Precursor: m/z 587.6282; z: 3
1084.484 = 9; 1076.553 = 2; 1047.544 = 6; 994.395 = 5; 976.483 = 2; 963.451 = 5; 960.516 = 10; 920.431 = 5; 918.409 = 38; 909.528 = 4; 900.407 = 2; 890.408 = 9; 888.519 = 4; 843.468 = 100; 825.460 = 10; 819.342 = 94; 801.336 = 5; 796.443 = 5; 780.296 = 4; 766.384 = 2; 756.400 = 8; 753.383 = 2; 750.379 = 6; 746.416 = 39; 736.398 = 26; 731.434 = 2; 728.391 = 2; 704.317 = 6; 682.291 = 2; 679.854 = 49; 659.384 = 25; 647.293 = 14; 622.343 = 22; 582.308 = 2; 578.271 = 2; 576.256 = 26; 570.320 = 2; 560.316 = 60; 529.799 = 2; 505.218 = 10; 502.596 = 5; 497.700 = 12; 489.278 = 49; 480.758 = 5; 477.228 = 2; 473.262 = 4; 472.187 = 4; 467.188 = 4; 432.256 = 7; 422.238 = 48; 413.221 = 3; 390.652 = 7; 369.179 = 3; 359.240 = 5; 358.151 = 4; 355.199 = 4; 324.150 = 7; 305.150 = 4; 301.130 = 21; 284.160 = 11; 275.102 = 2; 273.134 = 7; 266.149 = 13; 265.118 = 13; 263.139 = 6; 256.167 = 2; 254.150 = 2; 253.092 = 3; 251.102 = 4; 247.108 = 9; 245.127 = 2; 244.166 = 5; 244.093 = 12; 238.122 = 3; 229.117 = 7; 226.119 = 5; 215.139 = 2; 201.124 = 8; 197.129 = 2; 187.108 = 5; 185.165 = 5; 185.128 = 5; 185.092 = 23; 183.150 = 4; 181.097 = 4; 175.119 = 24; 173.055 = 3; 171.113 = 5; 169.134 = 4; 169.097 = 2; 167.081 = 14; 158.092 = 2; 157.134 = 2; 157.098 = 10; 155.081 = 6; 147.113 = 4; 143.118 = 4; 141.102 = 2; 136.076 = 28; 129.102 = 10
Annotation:
m/z 175.12: y1 +R
m/z 432.26: y4 +GLS
m/z 489.28: y5 +G
m/z 560.32: y6 +A
m/z 659.38: y7 +V
m/z 746.42: y8 +S
m/z 843.47: y9 +P
m/z 422.24: y9^2
m/z 301.13: b2 +HY
m/z 358.15: b3 +G
m/z 505.22: b4 +F
m/z 576.26: b5 +A
m/z 647.29: b6 +A
m/z 324.15: b6^2
m/z 704.32: b7 +G
m/z 819.34: b8 +D
m/z 918.41: b9 +V
m/z 158.09: y1-NH3
m/z 245.13: y2-NH3
m/z 825.46: y9-H2O
m/z 801.34: b8-H2O
m/z 900.41: b9-H2O
m/z 1084.48: b11-H2O
m/z 273.13: a2
m/z 477.23: a4
m/z 143.12: int VA-CO
m/z 157.10: int PS-CO
m/z 167.08: int PS-H2O
m/z 169.10: int SV-H2O
m/z 169.13: int VP-CO
m/z 171.11: int VA
m/z 173.06: int GD
m/z 185.09: int PS
m/z 187.11: int SV
m/z 197.13: int VP
m/z 201.12: int LS
m/z 244.09: int AGD
m/z 266.15: int VPS-H2O
m/z 284.16: int VPS
m/z 355.20: int PSVA
m/z 369.18: int GDVP
m/z 136.08: immonium Y
Call: HYGFAAGDVPSVAGGLSR
Est. probability: 99%
Precursor mass error: -0.8 ppm
Backbone bonds with an ion: 14 of 17
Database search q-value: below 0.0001
Species: Paracoccus denitrificans

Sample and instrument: In terms of species, the sample is from Paracoccus denitrificans SD1. Experimental condition: material: cells. Digestion of the proteins employed trypsin. Acquisition details: instrument Orbitrap Exploris 480, fragmentation HCD.